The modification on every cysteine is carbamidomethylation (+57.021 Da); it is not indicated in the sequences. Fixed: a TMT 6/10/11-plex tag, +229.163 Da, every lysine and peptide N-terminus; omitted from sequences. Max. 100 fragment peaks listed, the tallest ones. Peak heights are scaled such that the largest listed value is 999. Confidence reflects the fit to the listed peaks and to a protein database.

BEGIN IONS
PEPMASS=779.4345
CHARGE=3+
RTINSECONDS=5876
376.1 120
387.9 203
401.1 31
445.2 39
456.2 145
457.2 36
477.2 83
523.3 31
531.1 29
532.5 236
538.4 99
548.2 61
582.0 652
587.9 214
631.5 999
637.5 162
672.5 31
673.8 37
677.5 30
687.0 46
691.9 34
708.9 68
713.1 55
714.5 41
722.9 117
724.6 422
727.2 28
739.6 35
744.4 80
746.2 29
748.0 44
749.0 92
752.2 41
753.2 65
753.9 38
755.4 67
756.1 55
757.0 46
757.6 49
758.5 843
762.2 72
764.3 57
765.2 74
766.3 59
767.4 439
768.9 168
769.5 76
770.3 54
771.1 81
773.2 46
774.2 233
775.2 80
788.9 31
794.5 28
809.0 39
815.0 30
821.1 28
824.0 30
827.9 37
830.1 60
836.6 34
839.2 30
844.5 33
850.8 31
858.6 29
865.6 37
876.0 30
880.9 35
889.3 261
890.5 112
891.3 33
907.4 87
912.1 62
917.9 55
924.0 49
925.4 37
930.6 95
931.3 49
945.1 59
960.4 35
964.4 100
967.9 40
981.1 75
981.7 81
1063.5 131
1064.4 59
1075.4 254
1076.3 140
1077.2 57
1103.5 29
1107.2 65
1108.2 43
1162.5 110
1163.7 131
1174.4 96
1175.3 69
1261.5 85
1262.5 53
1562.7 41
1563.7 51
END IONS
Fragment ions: 376.1 (y1 +K); 477.2 (y2 +T); 548.2 (y3 +A); 774.2 (y5 +PE); 387.9 (y5(2+)); 889.3 (y6 +D); 1075.4 (y7 +W); 538.4 (y7(2+)); 1174.4 (y8 +V); 587.9 (y8(2+)); 637.5 (y9(2+) +V); 744.4 (y11(2+) +DV); 456.2 (b2 +II); 964.4 (b8); 1063.5 (b9 +V); 532.5 (b9(2+)); 1162.5 (b10 +V); 582.0 (b10(2+)); 1261.5 (b11 +V); 631.5 (b11(2+)); 724.6 (b12(2+) +W); 1562.7 (b13 +D); 930.6 (b16(2+) +PEA); 457.2 (b2 iso1); 775.2 (y5 iso1); 890.5 (y6 iso1); 1064.4 (b9 iso1); 1076.3 (y7 iso1); 1175.3 (y8 iso1); 1262.5 (b11 iso1)
Putative peptide: IIPGAD[Dehydrated]ADVVVWDPEATK - tentative, 55%; or IIPGADAD[Dehydrated]VVVWDPEATK - doubtful, 30%
Protein's organism: Mus musculus
Measured neutral mass: 2335.282 Da

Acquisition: Source species: Mus musculus. Proteolysis: trypsin. Fragmented by CID. Fragment m/z values are accurate only to about 0.5.